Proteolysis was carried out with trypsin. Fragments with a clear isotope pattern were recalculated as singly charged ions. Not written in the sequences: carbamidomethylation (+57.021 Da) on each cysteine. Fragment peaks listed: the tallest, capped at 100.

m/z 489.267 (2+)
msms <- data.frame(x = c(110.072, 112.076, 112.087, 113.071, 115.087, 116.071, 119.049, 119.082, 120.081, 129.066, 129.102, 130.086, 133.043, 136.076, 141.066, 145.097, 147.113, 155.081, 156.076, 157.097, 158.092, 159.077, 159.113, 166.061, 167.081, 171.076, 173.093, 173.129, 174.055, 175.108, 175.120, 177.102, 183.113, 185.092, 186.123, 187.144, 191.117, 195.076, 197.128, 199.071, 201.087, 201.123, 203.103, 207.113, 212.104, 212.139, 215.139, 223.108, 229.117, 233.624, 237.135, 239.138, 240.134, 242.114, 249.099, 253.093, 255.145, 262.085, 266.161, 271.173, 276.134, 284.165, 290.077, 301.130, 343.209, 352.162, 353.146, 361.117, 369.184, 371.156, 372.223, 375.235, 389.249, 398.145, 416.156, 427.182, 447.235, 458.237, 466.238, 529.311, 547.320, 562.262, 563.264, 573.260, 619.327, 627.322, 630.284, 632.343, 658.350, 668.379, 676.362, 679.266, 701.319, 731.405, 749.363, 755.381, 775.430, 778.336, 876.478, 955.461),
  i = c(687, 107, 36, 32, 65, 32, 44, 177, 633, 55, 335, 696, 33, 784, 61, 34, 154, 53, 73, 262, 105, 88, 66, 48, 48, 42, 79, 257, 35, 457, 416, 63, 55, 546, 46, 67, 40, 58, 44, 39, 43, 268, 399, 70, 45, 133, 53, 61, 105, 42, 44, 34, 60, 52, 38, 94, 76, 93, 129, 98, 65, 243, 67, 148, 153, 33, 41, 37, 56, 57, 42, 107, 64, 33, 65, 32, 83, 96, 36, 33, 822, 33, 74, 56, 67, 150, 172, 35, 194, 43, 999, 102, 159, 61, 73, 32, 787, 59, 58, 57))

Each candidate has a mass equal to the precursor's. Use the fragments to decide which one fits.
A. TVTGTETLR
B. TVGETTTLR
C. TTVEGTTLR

Choose C, TTVEGTTLR.

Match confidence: 0.99
Peak assignments: 112.09 -> Imm-R-NH3, 158.09 -> y1-NH3, 175.11 -> a2, 175.12 -> y1, 185.09 -> b2-H2O, 203.10 -> b2, 271.17 -> y2-NH3, 372.22 -> y3-NH3, 389.25 -> y3, 529.31 -> y5-H2O, 547.32 -> y5, 658.35 -> y6-H2O, 676.36 -> y6, 775.43 -> y7, 876.48 -> y8